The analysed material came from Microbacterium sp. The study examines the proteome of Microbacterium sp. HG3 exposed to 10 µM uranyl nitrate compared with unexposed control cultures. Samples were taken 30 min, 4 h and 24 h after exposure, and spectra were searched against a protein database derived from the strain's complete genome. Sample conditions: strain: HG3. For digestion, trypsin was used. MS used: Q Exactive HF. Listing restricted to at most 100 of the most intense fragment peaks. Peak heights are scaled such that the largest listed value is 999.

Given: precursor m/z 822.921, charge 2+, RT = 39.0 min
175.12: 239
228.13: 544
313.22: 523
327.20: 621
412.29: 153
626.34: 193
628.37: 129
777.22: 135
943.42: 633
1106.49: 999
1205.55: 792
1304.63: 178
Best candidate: IGGLVVYSDDNHVTR
Estimated confidence: 99%
Molecular formula: C71H113N21O24; Intensity explained: 82%; Bonds covered: 7 of 14; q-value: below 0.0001; Neutral mass: 1643.827 Da; Stretches of unproven order: I1-G3, S8-D10, N11-T14
Peak labels:
175.12: y(1) +R
626.34: y(5)
943.42: y(8) +SDD
1106.49: y(9) +Y
1205.55: y(10) +V
1304.63: y(11) +V
228.13: b(3) +IGG
327.20: int GGLV